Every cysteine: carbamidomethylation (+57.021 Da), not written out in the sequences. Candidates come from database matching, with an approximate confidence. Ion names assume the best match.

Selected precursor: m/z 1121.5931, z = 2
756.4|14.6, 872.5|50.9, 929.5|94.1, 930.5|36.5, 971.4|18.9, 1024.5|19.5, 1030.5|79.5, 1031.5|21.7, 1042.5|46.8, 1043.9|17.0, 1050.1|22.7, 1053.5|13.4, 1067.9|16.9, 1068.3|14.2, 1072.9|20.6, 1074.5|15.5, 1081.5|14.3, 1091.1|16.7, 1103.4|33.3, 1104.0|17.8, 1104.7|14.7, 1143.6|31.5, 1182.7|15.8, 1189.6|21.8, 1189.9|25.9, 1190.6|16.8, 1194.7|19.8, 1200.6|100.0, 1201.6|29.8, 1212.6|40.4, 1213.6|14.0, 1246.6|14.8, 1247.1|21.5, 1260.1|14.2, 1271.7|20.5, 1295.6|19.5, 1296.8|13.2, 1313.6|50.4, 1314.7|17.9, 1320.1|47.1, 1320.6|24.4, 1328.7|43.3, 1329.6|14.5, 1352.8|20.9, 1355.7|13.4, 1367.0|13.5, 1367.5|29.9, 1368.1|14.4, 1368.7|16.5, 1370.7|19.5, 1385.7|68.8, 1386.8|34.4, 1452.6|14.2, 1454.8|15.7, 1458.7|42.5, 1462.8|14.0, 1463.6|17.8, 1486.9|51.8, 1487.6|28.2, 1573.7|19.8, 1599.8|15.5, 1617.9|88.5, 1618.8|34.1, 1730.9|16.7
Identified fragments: 1200.6 (y12), 929.5 (y9), 1617.9 (y17), 1030.5 (y10), 1385.7 (y15), 1486.9 (y16), 872.5 (y8), 1313.6 (b15), 1042.5 (b12), 1328.7 (y14), 1212.6 (b14), 930.5 (y9 isotope), 1386.8 (y15 isotope), 1618.8 (y17 isotope), 1143.6 (y11), 1201.6 (y12 isotope), 1031.5 (y10 isotope), 1271.7 (y13), 1370.7 (b16), 1024.5 (b12-18), 1295.6 (b15-18), 971.4 (b11), 1314.7 (b15 isotope), 1730.9 (y18), 1599.8 (y17-18), 756.4 (b8), 1329.6 (y14 isotope), 1081.5 (b13-18), 1213.6 (b14 isotope), 1296.8 (b15-18 isotope)
Putative peptide: ALAQAGIMTGGAGLTGPETGTIVR, very likely
Formula: C95H164N28O32S | Monoisotopic mass: 2241.1787 Da | Share of listed intensity explained: 62% | Neutral mass: 2241.172 Da

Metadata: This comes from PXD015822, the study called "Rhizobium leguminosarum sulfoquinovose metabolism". Material from Rhizobium cf. leguminosarum was analysed. Sample conditions: material: whole cell lysate; treatment: sulfoquinovose. Digestion protease: trypsin. Instrument = LTQ Orbitrap Elite; fragmentation = CID. MS2 resolution: low (0.5 m/z tolerance).